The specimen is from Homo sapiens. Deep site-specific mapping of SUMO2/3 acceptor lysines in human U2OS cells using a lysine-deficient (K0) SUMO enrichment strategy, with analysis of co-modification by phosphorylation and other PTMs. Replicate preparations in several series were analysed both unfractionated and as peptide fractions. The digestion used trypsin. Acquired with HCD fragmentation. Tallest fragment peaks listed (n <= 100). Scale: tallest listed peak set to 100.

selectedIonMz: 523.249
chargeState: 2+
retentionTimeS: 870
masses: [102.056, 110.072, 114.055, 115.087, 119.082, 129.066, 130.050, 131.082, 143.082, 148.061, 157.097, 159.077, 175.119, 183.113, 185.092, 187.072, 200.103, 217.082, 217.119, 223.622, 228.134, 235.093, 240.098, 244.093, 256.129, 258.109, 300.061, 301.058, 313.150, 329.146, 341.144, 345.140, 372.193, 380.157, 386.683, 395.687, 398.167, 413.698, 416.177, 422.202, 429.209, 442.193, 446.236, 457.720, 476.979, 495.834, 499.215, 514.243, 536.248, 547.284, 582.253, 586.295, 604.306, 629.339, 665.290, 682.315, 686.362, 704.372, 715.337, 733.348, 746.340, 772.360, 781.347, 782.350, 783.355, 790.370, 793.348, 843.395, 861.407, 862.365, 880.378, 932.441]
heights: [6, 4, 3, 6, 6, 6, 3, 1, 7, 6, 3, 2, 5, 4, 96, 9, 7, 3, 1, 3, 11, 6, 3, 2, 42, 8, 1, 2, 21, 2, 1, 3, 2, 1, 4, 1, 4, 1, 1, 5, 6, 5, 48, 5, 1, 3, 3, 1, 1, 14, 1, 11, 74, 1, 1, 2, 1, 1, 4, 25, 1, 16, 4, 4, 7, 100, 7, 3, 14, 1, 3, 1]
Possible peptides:
- (+42.01)-AAAGEGTPSSR [high]
PTMs: acetylation on the N-terminus
Elemental formula: C41H68N14O18
Calculated monoisotopic mass: 1044.4836 Da
Intensity explained: 87%
Stretches of unproven order: P8-S10
Annotated peaks: 175.119: y1, 446.236: y4, 547.284: y5, 604.306: y6, 733.348: y7, 790.370: y8, 395.687: y8^2+, 861.407: y9, 932.441: y10, 114.055: b1, 185.092: b2, 256.129: b3, 313.150: b4, 442.193: b5, 499.215: b6, 429.209: y4-NH3, 586.295: y6-H2O, 715.337: y7-H2O, 772.360: y8-H2O, 386.683: y8-H2O^2+, 843.395: y9-H2O, 422.202: y9-H2O^2+, 457.720: y10-H2O^2+, 582.253: b7-H2O, 157.097: a2, 228.134: a3, 514.243: prec-H2O^2+, 115.087: internal AA-CO, 129.066: internal AG, 131.082: internal GT-CO, 143.082: internal AA, 159.077: internal GT, 187.072: internal GE, 200.103: internal AAG, 240.098: internal AGE-H2O, 244.093: internal GEG, 258.109: internal AGE, 329.146: internal AAGE, 345.140: internal GEGT, 102.056: immonium E